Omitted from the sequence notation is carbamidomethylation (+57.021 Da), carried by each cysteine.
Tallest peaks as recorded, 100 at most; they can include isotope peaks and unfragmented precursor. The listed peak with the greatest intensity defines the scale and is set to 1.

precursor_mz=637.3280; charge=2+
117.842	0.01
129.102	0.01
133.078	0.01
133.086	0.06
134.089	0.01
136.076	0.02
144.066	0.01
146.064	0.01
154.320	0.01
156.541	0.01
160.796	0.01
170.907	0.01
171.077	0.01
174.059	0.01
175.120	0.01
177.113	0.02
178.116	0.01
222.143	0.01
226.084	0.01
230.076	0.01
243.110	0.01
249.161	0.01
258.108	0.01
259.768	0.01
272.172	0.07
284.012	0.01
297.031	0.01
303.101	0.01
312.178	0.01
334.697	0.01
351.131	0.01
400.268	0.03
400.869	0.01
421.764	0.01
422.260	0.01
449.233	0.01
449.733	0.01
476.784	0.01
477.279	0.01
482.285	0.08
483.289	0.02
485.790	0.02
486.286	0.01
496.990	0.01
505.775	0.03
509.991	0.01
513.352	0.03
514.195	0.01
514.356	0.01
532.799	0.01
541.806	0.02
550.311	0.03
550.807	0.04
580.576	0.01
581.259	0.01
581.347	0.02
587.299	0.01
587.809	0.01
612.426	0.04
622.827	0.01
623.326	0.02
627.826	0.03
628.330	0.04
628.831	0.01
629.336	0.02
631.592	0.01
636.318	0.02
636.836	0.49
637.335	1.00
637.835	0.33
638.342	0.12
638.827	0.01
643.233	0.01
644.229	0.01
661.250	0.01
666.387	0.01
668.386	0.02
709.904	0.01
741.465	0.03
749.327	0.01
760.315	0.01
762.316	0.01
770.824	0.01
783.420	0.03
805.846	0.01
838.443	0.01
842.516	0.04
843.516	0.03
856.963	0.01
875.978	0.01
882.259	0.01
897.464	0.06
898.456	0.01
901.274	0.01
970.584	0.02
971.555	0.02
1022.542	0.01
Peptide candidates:
#1 [Carbamyl]-MEQTEVLKPR 0.90
Mods: carbamylation on the N-terminus
Formula: C53H92N16O18S
Calculated monoisotopic mass: 1272.6496 Da
Error: -6.4 ppm
Protein: Cysteine dioxygenase type 1 (CDO1, Q16878)
Residues: 1-10
Residues whose order the peaks leave open: none
Peak assignments:
y1	175.120
y2	272.172
y3	400.268
y4	513.352
y5	612.426
y6	741.465
y7	842.516
y7^2	421.764
y8	970.584
y8^2	485.790
y9^2	550.311
y8-H2O^2	476.784
y8-NH3^2	477.279
y9-NH3^2	541.806
b5-H2O	644.229
prec-H2O^2	628.330
prec^2	637.335
y4 M+1	514.356
y9^2 M+1	550.807
prec-H2O^2 M+1	628.831
prec^2 M+1	637.835
prec^2 M+2	638.342
y7 M+1	843.516

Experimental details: The analysed material came from Homo sapiens. Peptides were produced with trypsin as the protease. Fragmentation type: HCD.